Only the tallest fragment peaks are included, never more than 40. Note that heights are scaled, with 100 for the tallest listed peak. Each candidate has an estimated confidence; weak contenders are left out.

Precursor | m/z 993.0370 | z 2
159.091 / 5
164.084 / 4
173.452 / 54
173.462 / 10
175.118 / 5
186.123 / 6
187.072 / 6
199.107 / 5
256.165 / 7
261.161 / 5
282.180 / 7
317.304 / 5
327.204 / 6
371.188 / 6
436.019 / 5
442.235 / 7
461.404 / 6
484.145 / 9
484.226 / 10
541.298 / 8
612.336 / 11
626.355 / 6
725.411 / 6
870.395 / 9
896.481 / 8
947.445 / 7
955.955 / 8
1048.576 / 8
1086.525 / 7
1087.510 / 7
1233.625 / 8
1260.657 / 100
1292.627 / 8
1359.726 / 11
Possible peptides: {"ALAALDAVPDENGLFIISR": 0.90}
Elemental formula: C89H145N23O28
Calculated monoisotopic mass: 1984.0629 Da
Protein match: DNA repair protein RecN (recN, C0CY49)
Precursor neutral mass: 1984.059 Da
Residues the ladder does not order: A1-A3, L5-A7, P9-D10, E11-S18
Fragment matches:
175.118	y(1)
1048.576	y(9)
1260.657	y(11)
1359.726	y(12)
256.165	b(3)
327.204	b(4)
626.355	b(7)
725.411	b(8)

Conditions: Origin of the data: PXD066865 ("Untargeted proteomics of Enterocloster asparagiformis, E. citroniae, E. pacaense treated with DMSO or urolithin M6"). Experimental condition: material: cell lysate; treatment: vehicle (DMSO); time: 4 h. Digestion enzyme: trypsin. Spectra from Orbitrap Fusion.